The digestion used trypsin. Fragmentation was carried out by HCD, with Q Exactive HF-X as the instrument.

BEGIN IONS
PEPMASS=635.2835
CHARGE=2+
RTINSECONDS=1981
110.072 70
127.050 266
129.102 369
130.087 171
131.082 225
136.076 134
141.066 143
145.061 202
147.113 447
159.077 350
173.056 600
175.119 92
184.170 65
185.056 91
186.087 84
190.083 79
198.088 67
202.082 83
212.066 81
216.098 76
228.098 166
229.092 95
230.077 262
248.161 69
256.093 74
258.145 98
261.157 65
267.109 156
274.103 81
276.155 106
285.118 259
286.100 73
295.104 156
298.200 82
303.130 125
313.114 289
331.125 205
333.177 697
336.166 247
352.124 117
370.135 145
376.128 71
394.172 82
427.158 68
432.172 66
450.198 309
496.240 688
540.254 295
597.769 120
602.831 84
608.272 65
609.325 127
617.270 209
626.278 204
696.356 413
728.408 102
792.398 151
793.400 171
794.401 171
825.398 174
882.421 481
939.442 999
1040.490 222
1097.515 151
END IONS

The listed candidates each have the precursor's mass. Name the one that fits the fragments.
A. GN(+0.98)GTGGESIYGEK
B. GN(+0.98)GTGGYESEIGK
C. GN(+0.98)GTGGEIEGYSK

Option A. b and y ion matches: 14 for A, 9 for B and 10 for C.

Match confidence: 95%
Assignments:
y1-H2O	129.10
y1-NH3	130.09
GT-CO internal	131.08
imm Y	136.08
GT-H2O internal	141.07
a2	145.06
y1	147.11
GT internal	159.08
b2	173.06
GTG-H2O internal	198.09
a3	202.08
b3-H2O	212.07
GTG internal	216.10
b3	230.08
N(+0.98)GT-H2O internal	256.09
y2-H2O	258.15
N(+0.98)GT internal	274.10
y2	276.16
a4	303.13
b4-H2O	313.11
b4	331.13
y3	333.18
b5-H2O	370.14
b6-H2O	427.16
y4	496.24
y11-H2O^2+	540.25
y12-H2O^2+	597.77
y5	609.33
prec-H2O^2+	626.28
y6	696.36
y7	825.40
y8	882.42
y9	939.44
y10	1040.49
y11	1097.52